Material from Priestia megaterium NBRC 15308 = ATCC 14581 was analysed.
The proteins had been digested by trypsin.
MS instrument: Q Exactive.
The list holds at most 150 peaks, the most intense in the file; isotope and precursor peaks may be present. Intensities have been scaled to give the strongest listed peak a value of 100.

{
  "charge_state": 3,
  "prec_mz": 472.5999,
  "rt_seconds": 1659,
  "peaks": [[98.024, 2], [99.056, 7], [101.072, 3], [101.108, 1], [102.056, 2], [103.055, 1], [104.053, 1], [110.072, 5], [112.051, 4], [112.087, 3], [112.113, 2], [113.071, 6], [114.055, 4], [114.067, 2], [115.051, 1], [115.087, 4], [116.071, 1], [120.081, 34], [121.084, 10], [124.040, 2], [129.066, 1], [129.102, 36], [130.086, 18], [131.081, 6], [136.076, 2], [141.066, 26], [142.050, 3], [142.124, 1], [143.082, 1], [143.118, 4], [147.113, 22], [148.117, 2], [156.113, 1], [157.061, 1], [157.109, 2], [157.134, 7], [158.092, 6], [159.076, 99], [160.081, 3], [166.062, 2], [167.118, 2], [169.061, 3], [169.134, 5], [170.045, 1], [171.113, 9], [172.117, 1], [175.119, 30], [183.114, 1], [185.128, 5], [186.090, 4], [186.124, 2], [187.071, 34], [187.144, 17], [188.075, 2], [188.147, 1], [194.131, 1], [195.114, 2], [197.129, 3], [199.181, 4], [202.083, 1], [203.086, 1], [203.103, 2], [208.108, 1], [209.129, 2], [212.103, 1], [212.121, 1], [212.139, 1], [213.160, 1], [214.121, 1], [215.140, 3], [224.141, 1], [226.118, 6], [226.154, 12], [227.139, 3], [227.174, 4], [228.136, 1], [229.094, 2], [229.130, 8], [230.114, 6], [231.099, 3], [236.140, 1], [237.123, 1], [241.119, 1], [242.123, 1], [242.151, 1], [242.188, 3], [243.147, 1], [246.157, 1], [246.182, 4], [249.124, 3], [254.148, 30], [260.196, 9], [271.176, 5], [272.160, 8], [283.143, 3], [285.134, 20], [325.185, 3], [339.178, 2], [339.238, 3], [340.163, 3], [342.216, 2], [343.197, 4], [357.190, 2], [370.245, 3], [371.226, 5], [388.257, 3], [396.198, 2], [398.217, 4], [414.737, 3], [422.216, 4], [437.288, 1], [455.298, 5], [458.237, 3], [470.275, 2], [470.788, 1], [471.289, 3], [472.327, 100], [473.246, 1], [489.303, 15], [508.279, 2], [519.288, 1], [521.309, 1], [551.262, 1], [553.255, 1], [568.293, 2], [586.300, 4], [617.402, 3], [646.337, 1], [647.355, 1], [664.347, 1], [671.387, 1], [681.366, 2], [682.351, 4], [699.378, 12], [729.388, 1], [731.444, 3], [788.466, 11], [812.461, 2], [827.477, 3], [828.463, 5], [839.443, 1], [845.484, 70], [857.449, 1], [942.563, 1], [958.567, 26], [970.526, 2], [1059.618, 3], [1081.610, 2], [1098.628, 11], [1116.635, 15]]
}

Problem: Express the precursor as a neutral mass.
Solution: Mass (neutral) 1414.778 Da, computed as (m/z − 1.00728) × 3.

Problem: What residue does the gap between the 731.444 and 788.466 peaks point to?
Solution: Observed difference: 57.022. Matching residue: glycine (G). Residue mass: 57.021.

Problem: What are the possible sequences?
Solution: DAIGTIGGNKTQLK [high]

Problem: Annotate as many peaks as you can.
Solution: 147.113 [y1], 260.196 [y2], 388.257 [y3], 489.303 [y4], 617.402 [y5], 731.444 [y6], 788.466 [y7], 845.484 [y8], 958.567 [y9], 1059.618 [y10], 1116.635 [y11], 187.071 [b2], 129.102 [y1-18], 130.086 [y1-17], 242.188 [y2-18], 370.245 [y3-18], 371.226 [y3-17], 827.477 [y8-18], 828.463 [y8-17], 414.737 [y8-17^2], 470.788 [y9-18^2], 521.309 [y10-18^2], 1098.628 [y11-18], 169.061 [b2-18], 159.076 [a2], 272.160 [a3], 115.051 [GG internal], 143.118 [IG-28 internal], 157.134 [AI-28 internal], 171.113 [IG internal], 185.128 [AI internal], 187.144 [TI-28 internal], 197.129 [TI-18 internal], 212.103 [TQ-18 internal], 215.140 [TI internal], 228.136 [IGG internal], 229.094 [GGN internal], 230.114 [TQ internal], 242.151 [QL internal], 243.147 [NK internal], 325.185 [TQL-18 internal], 343.197 [TQL internal], 357.190 [GGNK internal], 101.072 [imm Q], 101.108 [imm K], 148.117 [y1+i], 160.081 [a2+i], 172.117 [IG internal+i], 188.075 [b2+i], 188.147 [TI-28 internal+i]